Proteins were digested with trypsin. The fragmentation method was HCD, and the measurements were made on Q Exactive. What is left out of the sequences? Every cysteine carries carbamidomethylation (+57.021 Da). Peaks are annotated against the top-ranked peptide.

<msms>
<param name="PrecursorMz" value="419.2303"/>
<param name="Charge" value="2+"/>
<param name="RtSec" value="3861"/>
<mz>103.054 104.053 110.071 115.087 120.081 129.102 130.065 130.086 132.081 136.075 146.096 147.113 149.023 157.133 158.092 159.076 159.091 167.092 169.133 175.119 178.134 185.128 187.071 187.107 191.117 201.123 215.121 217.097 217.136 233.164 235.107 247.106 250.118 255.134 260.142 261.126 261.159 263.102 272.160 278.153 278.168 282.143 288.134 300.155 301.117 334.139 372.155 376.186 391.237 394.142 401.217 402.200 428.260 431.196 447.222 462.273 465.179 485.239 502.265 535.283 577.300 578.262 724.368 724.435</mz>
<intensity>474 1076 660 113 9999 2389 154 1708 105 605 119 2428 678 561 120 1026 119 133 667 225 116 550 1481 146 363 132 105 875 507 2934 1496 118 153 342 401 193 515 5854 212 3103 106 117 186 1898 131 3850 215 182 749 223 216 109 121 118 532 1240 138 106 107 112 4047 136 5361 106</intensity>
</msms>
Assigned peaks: 120.081 -> immonium F, 577.300 -> y_5, 233.164 -> a_2, 147.113 -> y_1, 129.102 -> y_1-18, 300.155 -> int(IDA), 130.086 -> y_1-17, 187.071 -> int(DA), 462.273 -> y_4, 104.053 -> immonium M, 159.076 -> int(DA-28), 391.237 -> y_3, 447.222 -> b_4, 261.159 -> b_2, 376.186 -> b_3, 578.262 -> b_5, 431.196 -> int(IDAM)
Leading candidate: FIDAMLK [high]
Monoisotopic mass: 836.4466 Da | Mass error: -0.7 ppm | Matched intensity: 51% | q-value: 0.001